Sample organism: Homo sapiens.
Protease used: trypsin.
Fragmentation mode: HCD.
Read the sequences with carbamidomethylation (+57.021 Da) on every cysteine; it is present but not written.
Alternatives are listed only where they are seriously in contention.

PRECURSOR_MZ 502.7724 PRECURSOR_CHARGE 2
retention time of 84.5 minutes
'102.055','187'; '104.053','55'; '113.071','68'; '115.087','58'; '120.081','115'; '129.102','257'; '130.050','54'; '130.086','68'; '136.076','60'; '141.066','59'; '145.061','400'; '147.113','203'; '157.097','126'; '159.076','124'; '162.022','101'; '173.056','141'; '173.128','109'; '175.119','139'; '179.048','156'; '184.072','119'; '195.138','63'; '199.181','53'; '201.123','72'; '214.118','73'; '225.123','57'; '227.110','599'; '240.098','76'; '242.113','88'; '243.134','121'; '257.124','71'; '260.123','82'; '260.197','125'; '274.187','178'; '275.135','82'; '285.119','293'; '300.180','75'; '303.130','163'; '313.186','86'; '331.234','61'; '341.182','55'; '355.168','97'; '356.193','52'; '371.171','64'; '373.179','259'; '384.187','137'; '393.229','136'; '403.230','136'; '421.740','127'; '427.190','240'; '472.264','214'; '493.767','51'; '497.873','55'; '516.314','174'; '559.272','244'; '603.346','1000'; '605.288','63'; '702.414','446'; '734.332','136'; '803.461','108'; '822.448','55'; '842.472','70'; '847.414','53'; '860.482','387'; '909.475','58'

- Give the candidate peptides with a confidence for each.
  [Carbamyl]-TGTVSLEVR [99%]

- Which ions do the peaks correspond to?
  - y5, 603.346
- y6, 702.414
- b1, 145.061
- y8, 860.482
- b3-H2O, 285.119
- immonium E, 102.055
- y2, 274.187
- y4, 516.314
- b3, 303.130
- y1, 175.119
- b4-H2O, 384.187
- y7-H2O(2+), 393.229
- y3, 403.230
- y8-H2O(2+), 421.740
- int. GT, 159.076
- int. LE, 243.134
- b2-H2O, 184.072
- int. TV-CO, 173.128
- y7, 803.461
- a3, 275.135
- int. TV, 201.123
- y8-H2O, 842.472
- int. GT-H2O, 141.066
- int. LE-H2O, 225.123
- prec-H2O(2+), 493.767

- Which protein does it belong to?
  Fatty acid synthase (FASN, P49327), residues 928 to 936.